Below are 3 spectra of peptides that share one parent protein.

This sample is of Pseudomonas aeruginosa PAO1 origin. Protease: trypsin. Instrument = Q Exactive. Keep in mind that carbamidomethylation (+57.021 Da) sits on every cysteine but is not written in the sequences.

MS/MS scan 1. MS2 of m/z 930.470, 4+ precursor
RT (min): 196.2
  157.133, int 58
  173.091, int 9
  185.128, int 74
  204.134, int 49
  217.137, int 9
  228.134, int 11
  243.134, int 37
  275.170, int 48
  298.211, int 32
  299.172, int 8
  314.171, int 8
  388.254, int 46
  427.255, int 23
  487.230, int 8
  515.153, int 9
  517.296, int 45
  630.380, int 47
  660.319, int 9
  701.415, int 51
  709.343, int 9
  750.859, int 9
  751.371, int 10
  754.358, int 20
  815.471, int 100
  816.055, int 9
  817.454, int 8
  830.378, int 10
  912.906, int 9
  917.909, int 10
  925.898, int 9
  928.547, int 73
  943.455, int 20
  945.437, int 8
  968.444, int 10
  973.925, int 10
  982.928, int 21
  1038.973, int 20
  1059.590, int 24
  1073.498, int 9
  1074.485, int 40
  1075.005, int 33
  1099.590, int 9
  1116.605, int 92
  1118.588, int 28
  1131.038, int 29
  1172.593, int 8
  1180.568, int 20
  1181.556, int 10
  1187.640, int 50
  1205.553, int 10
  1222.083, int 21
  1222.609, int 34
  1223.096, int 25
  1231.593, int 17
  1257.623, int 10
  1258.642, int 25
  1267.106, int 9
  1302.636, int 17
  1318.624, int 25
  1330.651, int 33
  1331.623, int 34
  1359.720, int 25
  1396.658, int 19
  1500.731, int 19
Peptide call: ALIEQCDIPVFHDDQHGTAIVTAAGMLNALELAGK
Estimated confidence: 99%
Labelled peaks: 204.13 = y2, 275.17 = y3, 388.25 = y4, 517.30 = y5, 630.38 = y6, 701.42 = y7, 815.47 = y8, 928.55 = y9, 1059.59 = y10, 1116.61 = y11, 1187.64 = y12, 1359.72 = y14, 185.13 = b2, 298.21 = b3, 427.26 = b4, 830.38 = b7, 943.46 = b8, 1038.97 = b18 2+, 1074.49 = b19 2+, 1131.04 = b20 2+, 754.36 = b20 3+, 1180.57 = b21 2+, 1330.65 = b25 2+, 1099.59 = y11-NH3, 1222.08 = b22-H2O 2+, 1500.73 = b28-H2O 2+, 157.13 = a2, 173.09 = int. TA, 228.13 = int. LN, 243.13 = int. IE, 299.17 = int. LNA, 314.17 = int. ALE

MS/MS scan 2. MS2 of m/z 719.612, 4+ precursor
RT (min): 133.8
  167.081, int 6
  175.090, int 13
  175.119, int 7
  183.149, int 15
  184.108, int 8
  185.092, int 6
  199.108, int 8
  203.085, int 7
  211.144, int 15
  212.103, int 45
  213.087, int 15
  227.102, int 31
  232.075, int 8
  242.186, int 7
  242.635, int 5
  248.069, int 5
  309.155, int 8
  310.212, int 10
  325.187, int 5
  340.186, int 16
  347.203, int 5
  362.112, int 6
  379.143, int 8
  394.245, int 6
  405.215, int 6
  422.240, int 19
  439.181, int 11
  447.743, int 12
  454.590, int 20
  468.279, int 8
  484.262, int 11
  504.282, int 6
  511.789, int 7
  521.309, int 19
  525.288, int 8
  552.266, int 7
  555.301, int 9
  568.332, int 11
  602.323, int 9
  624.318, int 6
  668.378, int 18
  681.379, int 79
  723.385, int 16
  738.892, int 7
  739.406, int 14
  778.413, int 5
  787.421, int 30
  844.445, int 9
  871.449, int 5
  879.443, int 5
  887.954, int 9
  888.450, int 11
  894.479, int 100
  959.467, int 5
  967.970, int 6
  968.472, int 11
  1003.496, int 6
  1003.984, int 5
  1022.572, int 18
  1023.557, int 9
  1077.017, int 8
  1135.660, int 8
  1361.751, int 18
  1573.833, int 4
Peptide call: MAPNPIVFACSNPDPEIKPELAHATR
Estimated confidence: 99%
Labelled peaks: 175.12 = y1, 347.20 = y3, 484.26 = y4, 242.64 = y4 2+, 555.30 = y5, 668.38 = y6, 894.48 = y8, 447.74 = y8 2+, 1022.57 = y9, 511.79 = y9 2+, 1135.66 = y10, 568.33 = y10 2+, 422.24 = y11 3+, 1361.75 = y12, 681.38 = y12 2+, 454.59 = y12 3+, 738.89 = y13 2+, 1573.83 = y14, 787.42 = y14 2+, 525.29 = y14 3+, 844.45 = y15 2+, 887.95 = y16 2+, 967.97 = y17 2+, 1003.50 = y18 2+, 1077.02 = y19 2+, 203.09 = b2, 624.32 = b6, 723.39 = b7, 778.41 = y14-H2O 2+, 879.44 = y16-NH3 2+, 959.47 = y17-NH3 2+, 175.09 = a2, 183.15 = int. PI-CO, 184.11 = int. PN-CO, 185.09 = int. PD-CO, 199.11 = int. PE-CO, 211.14 = int. PI, 212.10 = int. PN, 213.09 = int. PD, 227.10 = int. PE, 232.08 = int. AC, 242.19 = int. IK, 248.07 = int. CS, 309.16 = int. PNP, 310.21 = int. PIV, 325.19 = int. NPI, 340.19 = int. PEI, 362.11 = int. CSN, 379.14 = int. FAC, 439.18 = int. PDPE, 468.28 = int. PEIK, 521.31 = int. PNPIV, 552.27 = int. PDPEI, 888.45 = y16 2+ M+1, 968.47 = y17 2+ M+1

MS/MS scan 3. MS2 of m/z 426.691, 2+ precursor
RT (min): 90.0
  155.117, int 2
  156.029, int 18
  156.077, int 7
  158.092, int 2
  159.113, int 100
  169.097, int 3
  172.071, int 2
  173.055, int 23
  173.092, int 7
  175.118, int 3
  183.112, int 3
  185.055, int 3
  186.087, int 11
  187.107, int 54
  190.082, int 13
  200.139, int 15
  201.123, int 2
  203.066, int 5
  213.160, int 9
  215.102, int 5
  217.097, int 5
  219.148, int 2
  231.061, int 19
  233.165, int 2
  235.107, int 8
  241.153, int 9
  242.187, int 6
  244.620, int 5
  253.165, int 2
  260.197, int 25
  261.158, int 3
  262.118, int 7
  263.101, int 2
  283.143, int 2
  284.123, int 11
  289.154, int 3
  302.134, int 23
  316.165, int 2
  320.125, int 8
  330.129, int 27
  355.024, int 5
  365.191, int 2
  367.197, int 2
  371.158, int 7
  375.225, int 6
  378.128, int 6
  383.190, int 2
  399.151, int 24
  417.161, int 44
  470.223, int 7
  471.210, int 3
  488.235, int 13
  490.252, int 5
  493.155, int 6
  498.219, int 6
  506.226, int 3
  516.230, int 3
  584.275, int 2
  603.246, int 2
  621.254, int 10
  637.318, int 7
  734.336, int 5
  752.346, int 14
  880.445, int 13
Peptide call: SVDDVFNG
Estimated confidence: 99%
Labelled peaks: 190.08 = y2, 187.11 = b2, 302.13 = b3, 417.16 = b4, 516.23 = b5, 172.07 = y2-H2O, 173.06 = y2-NH3, 320.13 = y3-NH3, 169.10 = b2-H2O, 284.12 = b3-H2O, 399.15 = b4-H2O, 498.22 = b5-H2O, 159.11 = a2, 488.24 = a5, 203.07 = int. DD-CO, 215.10 = int. VD, 231.06 = int. DD, 262.12 = int. FN, 330.13 = int. VDD
Likely co-fragmented peptide: TANIKDFDDLK [z=3] - 173.09 = b2, 260.20 = y2, 375.23 = y3, 490.25 = y4, 637.32 = y5, 752.35 = y6, 880.45 = y7

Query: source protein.
NADP-dependent malic enzyme (PA5046, Q9HUD3).

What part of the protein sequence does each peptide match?
ALIEQCDIPVFHDDQHGTAIVTAAGMLNALELAGK (148-182), MAPNPIVFACSNPDPEIKPELAHATR (274-299), SVDDVFNG (415-422).

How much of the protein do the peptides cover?
The protein has 422 residues and they cover 69 of them (16%).